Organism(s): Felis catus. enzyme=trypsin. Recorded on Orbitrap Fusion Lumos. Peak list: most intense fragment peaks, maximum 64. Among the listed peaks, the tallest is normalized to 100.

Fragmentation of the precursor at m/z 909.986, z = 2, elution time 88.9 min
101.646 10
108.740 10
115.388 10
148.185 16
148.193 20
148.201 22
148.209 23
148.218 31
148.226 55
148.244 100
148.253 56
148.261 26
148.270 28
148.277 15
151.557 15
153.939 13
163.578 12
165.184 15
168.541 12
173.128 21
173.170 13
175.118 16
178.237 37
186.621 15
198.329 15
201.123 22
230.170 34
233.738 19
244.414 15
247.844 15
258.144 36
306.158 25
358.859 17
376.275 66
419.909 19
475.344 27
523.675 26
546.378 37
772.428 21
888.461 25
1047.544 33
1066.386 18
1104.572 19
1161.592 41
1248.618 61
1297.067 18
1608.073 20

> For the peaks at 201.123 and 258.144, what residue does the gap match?
It works out to 57.021, which fits glycine (G) (residue mass 57.021).

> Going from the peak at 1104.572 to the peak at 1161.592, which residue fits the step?
The step is 57.020; glycine (G) has residue mass 57.021 and matches it.

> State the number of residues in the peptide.
16 amino acid residues.

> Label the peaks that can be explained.
173.13: a(2)+, 201.12: b(2)+, 230.17: whole tag, 258.14: b(3)+, 376.28: y(1)+, 475.34: y(2)+, 546.38: y(3)+, 1047.54: y(7)+, 1104.57: y(8)+, 1161.59: y(9)+, 1248.62: y(10)+

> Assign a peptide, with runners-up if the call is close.
* SLGLSLSGGEQEDAVK[TMT6plex] (confidence 0.99)

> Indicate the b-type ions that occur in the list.
b2 and b3.

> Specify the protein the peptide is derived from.
N-acetyl-D-glucosamine kinase (NAGK, A0ABI7XNZ7), residues 93 to 108.